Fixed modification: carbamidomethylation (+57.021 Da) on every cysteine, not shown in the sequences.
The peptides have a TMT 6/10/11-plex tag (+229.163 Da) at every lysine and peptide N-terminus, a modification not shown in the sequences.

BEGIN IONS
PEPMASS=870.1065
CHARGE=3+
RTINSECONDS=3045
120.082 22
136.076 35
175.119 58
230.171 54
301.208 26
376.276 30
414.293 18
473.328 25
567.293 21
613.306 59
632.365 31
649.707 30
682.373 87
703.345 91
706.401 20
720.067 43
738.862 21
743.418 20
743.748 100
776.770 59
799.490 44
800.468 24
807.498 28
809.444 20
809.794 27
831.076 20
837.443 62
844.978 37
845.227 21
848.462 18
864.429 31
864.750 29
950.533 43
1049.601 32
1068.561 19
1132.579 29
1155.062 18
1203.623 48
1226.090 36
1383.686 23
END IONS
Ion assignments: 175.119: y1 +R, 809.444: y6, 1132.579: y9 +PPE, 1203.623: y10 +A, 301.208: b1 +A, 414.293: b2 +L, 706.401: b4 +YE, 1068.561: b8, 864.429: precursor-NH3^3, 120.082: immonium F, 136.076: immonium Y, 230.171: whole tag
Candidate peptides:
1. ALYEGYAAVTDAPPECFLTLR + a sodium ion in place of a proton (+21.982 Da) (site open) (tentative)

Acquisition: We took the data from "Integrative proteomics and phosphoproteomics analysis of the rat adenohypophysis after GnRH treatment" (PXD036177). Sample source (organism): Rattus norvegicus. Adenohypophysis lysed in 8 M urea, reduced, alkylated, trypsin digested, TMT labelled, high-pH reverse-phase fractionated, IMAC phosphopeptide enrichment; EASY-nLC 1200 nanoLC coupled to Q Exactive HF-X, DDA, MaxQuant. Experimental condition: material: adenohypophysis; multiplexed conditions: negative control and GnRH (gonadorelin) treated. The protease here was trypsin. Fragmentation | HCD.